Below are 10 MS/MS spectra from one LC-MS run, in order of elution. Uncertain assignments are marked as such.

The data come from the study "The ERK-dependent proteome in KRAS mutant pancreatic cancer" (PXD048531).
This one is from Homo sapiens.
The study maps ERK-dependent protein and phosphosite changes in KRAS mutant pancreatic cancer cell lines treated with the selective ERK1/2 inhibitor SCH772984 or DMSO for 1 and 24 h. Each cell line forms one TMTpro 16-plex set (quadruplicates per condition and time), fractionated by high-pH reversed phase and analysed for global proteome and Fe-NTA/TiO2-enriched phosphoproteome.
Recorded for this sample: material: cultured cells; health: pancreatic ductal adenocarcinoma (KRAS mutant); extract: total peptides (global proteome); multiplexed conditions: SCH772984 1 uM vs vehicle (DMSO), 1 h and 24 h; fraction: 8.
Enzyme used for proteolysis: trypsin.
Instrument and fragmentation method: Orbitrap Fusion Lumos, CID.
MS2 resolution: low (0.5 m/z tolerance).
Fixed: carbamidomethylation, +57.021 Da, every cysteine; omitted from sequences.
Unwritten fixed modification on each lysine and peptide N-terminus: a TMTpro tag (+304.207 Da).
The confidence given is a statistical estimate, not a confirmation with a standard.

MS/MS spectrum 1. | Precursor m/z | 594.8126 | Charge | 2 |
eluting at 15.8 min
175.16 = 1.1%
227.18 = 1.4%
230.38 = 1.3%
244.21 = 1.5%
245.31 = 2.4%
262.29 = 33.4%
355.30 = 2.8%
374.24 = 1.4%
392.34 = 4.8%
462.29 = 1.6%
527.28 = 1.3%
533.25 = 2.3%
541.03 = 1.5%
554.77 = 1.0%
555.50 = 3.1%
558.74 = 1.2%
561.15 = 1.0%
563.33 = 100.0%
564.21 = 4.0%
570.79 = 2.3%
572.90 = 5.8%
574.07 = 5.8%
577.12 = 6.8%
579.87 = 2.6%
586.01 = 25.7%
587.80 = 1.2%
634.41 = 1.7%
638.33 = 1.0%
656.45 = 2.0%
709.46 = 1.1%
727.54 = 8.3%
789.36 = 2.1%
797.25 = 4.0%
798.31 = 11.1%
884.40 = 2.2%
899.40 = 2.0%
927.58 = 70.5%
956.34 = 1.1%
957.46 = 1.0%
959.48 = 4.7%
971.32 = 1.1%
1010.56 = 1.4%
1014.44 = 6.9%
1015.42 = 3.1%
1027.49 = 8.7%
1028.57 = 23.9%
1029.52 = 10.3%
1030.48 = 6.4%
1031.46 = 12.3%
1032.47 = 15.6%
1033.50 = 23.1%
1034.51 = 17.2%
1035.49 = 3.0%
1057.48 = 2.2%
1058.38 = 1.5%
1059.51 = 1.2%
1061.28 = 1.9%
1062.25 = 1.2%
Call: SYTAAESR
Assignment confidence: very high
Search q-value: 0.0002 | Organism: Homo sapiens
Ion assignments: y2 262.29 | y5 533.25 | b1 392.34 | b2 555.50 | b4 727.54 | b5 798.31 | b6 927.58 | b7 1014.44 | y2-NH3 245.31 | prec-H2O 2+ 586.01 | b7 iso1 1015.42

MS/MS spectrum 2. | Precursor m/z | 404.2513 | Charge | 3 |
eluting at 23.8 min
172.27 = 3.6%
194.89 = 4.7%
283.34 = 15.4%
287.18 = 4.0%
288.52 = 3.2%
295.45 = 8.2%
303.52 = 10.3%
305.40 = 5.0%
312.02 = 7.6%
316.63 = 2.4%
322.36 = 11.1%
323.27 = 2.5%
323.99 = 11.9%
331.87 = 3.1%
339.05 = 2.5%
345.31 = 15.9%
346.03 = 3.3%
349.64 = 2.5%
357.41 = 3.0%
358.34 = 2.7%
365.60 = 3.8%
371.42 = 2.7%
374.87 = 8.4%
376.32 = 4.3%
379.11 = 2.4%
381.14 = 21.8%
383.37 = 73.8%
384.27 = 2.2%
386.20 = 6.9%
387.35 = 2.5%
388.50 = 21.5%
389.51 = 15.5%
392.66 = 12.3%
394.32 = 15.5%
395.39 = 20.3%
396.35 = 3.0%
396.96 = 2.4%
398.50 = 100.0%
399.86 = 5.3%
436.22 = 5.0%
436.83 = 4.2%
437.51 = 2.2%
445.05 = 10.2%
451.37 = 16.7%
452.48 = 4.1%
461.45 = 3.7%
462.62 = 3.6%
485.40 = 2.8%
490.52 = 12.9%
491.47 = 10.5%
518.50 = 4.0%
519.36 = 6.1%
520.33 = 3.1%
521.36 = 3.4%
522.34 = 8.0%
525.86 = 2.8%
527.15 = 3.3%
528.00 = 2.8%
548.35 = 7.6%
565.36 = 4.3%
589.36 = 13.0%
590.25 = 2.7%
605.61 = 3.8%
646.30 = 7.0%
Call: VGGAGNK
Assignment confidence: high
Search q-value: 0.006 | Organism: Homo sapiens
Ion assignments: y1 451.37 | y2 565.36 | y2 2+ 283.34 | b2 461.45 | b4 589.36 | b4 2+ 295.45 | b5 646.30 | b5 2+ 323.99 | b6 2+ 381.14 | prec-H2O 3+ 398.50 | y1 iso1 452.48 | b4 iso1 590.25

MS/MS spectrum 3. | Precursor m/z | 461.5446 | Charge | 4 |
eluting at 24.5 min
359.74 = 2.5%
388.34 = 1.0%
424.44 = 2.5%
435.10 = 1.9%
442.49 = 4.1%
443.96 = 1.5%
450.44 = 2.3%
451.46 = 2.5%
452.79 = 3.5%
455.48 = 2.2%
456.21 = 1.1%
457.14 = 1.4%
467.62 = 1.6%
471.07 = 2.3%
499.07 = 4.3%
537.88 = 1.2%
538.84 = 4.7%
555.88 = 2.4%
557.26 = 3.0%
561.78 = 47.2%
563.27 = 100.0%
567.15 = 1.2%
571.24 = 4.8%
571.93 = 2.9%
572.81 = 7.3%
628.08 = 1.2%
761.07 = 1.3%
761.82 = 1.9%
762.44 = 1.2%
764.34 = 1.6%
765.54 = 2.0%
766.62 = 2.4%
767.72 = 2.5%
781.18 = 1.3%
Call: RQEEIKK
Assignment confidence: high
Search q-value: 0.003 | Organism: Homo sapiens
Ion assignments: y1 451.46 | y2 2+ 442.49 | y4 2+ 563.27 | b3 2+ 359.74 | b4 2+ 424.44

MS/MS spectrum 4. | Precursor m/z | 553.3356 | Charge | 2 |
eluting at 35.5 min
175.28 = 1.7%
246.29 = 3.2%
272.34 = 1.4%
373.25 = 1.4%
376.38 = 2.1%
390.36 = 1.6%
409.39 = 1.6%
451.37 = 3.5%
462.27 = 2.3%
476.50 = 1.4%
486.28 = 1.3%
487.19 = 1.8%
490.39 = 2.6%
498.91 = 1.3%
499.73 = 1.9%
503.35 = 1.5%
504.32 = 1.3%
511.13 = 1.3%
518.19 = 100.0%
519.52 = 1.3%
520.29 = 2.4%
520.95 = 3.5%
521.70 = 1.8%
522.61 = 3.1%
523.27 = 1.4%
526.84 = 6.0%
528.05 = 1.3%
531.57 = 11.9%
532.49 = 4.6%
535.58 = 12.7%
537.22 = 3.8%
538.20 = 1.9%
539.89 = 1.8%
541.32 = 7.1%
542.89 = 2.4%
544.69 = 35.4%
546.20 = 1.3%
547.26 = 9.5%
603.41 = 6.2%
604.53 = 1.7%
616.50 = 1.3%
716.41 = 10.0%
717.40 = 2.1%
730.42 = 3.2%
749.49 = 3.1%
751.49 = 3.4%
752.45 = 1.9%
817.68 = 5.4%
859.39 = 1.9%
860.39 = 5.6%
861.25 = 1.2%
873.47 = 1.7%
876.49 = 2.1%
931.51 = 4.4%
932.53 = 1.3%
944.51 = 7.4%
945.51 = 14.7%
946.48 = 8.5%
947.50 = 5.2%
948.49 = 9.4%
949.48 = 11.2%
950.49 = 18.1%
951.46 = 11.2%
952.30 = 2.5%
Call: ANILTNR
Assignment confidence: very high
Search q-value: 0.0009 | Organism: Homo sapiens
Ion assignments: y6 730.42 | b1 376.38 | b2 490.39 | b3 603.41 | b4 716.41 | b5 817.68 | b6 931.51 | a2 462.27 | prec-H2O 2+ 544.69 | b3 iso1 604.53 | b4 iso1 717.40 | b6 iso1 932.53

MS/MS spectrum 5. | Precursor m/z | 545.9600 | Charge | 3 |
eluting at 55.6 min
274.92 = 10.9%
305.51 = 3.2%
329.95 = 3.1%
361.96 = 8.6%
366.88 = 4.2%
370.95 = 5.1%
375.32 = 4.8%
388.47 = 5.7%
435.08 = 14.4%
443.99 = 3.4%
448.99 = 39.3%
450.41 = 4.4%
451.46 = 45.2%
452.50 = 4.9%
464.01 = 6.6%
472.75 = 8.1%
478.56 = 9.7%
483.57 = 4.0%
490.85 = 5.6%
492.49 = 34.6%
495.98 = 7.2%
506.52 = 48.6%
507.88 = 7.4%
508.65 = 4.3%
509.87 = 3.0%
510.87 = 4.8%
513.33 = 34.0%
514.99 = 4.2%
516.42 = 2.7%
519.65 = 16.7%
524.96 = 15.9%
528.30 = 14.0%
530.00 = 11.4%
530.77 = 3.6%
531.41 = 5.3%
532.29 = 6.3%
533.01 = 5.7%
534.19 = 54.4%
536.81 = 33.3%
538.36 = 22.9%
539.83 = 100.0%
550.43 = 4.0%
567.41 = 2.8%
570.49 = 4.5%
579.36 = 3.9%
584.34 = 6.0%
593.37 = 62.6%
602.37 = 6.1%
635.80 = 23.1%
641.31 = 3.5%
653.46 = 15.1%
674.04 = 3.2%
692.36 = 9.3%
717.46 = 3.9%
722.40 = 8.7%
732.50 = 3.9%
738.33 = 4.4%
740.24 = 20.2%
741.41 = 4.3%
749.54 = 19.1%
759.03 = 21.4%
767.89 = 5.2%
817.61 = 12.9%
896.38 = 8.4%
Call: NLCGFSDSK
Assignment confidence: very high
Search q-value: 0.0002 | Organism: Homo sapiens
Ion assignments: y1 451.46 | y2 538.36 | y3 653.46 | y4 740.24 | y4 2+ 370.95 | y6 2+ 472.75 | b2 532.29 | b3 692.36 | b4 749.54 | b5 896.38 | b5 2+ 448.99 | b6 2+ 492.49 | b8 2+ 593.37 | y4-H2O 722.40 | y4-H2O 2+ 361.96 | y1 iso1 452.50 | y4 iso1 741.41

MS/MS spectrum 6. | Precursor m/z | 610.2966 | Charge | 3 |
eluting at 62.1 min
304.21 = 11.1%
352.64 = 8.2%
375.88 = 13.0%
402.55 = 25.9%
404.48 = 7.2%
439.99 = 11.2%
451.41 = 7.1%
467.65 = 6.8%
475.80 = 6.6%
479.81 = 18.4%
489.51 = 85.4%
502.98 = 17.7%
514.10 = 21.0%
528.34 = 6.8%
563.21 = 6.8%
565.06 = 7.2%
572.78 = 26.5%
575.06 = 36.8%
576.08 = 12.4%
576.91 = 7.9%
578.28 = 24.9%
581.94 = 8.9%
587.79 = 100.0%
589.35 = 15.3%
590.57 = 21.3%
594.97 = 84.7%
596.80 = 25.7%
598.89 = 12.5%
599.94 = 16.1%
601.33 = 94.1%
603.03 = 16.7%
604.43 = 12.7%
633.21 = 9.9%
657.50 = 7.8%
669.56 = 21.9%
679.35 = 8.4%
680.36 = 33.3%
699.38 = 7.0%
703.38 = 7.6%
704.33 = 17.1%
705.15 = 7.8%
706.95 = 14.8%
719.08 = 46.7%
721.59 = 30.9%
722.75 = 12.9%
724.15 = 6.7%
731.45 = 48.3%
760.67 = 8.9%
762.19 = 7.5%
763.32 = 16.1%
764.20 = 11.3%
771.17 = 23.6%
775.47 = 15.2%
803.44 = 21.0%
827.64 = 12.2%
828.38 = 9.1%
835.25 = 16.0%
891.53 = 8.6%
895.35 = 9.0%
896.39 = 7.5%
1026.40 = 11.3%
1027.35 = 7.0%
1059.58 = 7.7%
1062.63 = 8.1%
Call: DGVGAVM(ox)DSMELER
Assignment confidence: moderate
Runners-up: DGVGAVMDSM(ox)ELER - very low
Organism: Homo sapiens
Ion assignments (first sequence): y2 304.21 | y8 1026.40 | y8 2+ 514.10 | y9 2+ 563.21 | y10 2+ 598.89 | b5 704.33 | b6 803.44 | b7 2+ 475.80 | b11 2+ 706.95 | b12 2+ 763.32 | b13 2+ 828.38 | y4-H2O 528.34 | a6 775.47 | b4 or b10-H2O 2+ 633.21 | prec-H2O 3+ 604.43 | b5 iso1 705.15 | y8 iso1 1027.35

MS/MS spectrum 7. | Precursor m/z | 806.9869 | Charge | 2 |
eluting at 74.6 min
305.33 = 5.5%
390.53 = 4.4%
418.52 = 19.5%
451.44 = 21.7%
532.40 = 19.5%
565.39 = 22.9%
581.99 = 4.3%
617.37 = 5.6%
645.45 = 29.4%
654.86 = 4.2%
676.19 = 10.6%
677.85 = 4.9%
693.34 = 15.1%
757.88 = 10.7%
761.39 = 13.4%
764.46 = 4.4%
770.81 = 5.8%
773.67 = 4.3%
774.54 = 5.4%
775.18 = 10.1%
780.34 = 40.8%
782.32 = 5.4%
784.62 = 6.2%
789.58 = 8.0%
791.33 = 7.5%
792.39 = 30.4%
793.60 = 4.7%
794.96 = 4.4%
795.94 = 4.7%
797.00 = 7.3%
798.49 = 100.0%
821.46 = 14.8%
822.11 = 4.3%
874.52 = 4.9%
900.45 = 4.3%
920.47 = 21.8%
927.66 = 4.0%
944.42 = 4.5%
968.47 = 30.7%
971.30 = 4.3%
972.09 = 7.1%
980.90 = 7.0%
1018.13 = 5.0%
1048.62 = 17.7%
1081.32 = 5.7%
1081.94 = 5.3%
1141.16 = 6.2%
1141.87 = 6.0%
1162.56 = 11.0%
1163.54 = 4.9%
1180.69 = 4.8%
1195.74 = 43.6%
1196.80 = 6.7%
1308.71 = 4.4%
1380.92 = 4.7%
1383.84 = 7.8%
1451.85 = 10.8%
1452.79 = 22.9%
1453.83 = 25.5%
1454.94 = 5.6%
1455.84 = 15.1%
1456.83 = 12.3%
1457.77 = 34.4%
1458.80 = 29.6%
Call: INLFQQNK
Assignment confidence: very high
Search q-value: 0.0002 | Organism: Homo sapiens
Ion assignments: y1 451.44 | y2 565.39 | y3 693.34 | y4 821.46 | y5 968.47 | y7 1195.74 | b1 418.52 | b2 532.40 | b3 645.45 | b4 792.39 | b5 920.47 | b6 1048.62 | b7 1162.56 | b4-H2O 774.54 | a3 617.37 | a4 764.46 | b7 iso1 1163.54 | y7 iso1 1196.80

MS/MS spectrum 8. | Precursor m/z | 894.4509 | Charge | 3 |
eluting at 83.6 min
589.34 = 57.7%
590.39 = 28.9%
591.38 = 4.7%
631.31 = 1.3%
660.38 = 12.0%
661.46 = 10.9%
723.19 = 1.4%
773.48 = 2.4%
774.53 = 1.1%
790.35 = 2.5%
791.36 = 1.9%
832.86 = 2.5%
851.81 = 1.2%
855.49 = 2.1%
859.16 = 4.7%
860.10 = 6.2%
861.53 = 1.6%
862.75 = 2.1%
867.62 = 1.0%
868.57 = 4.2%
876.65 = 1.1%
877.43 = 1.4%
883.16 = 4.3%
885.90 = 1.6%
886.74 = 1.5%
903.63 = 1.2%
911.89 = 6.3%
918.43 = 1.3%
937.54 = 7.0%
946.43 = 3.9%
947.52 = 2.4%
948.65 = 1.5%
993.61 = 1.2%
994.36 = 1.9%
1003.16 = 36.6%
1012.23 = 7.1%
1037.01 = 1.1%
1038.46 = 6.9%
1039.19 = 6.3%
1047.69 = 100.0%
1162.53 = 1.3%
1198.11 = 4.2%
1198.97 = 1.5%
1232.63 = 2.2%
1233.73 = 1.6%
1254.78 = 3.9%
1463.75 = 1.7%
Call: ENIEGAQDATENSASSLAPGFIR
Assignment confidence: high
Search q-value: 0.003 | Organism: Homo sapiens
Ion assignments: y5 589.34 | y6 660.38 | y7 773.48 | b4 790.35 | b9 1232.63 | b13 2+ 832.86 | b15 2+ 911.89 | y19-H2O 2+ 937.54 | y5 iso1 590.39 | y7 iso1 774.53 | b9 iso1 1233.73

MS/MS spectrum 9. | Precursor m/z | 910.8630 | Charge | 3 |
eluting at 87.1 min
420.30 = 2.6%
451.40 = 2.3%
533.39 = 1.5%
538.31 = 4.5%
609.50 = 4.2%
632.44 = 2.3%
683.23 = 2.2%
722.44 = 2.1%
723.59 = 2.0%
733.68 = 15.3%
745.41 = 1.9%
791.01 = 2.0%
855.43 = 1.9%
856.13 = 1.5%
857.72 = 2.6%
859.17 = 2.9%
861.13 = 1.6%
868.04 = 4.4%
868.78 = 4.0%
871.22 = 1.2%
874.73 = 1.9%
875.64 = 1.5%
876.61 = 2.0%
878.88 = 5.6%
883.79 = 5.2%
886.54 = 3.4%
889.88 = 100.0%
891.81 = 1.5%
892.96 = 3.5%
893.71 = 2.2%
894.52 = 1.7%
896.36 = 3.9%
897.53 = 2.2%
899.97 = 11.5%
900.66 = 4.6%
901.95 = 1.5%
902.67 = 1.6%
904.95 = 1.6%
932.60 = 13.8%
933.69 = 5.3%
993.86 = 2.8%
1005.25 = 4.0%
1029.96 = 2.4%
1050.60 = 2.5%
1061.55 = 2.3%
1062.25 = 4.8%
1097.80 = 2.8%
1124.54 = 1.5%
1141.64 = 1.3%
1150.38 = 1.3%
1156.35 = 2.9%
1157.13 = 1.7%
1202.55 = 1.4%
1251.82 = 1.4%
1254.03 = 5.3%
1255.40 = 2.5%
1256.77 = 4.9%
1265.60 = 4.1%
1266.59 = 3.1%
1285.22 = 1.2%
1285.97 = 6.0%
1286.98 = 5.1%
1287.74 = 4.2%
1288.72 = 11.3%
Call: DIVIEM(ox)EDTKPLLASK
Assignment confidence: very high
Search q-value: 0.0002 | Organism: Homo sapiens
Ion assignments: y1 451.40 | y2 538.31 | y3 609.50 | y4 722.44 | y6 932.60 | y15 2+ 1156.35 | b1 420.30 | b3 632.44 | b8 1265.60 | b10 2+ 899.97 | b12 2+ 1005.25 | b13 2+ 1061.55 | y8 2+ or y14 3+ 733.68 | y6 iso1 933.69 | b8 iso1 1266.59

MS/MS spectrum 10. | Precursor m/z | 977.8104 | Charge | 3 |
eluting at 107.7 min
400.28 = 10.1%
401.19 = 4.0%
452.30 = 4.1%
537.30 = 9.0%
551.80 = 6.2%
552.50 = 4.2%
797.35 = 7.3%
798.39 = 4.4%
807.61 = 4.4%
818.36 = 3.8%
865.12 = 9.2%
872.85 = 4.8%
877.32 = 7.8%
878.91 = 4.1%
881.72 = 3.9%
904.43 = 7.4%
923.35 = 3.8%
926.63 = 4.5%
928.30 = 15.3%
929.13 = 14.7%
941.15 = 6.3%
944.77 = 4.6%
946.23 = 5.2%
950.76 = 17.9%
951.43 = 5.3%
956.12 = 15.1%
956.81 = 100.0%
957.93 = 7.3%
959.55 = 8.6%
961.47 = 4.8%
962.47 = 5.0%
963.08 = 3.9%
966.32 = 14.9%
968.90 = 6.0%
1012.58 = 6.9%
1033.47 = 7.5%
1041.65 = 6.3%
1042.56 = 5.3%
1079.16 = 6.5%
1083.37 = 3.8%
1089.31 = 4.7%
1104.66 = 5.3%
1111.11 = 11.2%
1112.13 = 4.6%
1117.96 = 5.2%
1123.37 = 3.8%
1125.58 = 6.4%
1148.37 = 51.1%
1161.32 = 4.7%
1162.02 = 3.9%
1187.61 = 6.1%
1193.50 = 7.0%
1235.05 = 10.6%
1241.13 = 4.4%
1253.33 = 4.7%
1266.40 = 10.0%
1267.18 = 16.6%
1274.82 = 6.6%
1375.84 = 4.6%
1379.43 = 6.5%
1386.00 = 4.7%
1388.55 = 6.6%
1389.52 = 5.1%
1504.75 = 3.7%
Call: EVEELEQLTQQLM(ox)QDMEHPQR
Assignment confidence: moderate
Runners-up: EVEELEQLTQQLMQDM(ox)EHPQR - very low
Organism: Homo sapiens
Ion assignments (first sequence): y3 400.28 | y4 537.30 | y6 797.35 | y9 1187.61 | b5 904.43 | b6 1033.47 | b8 1274.82 | b9 1375.84 | b18 2+ 1266.40 | b20 2+ 1379.43 | y6 iso1 798.39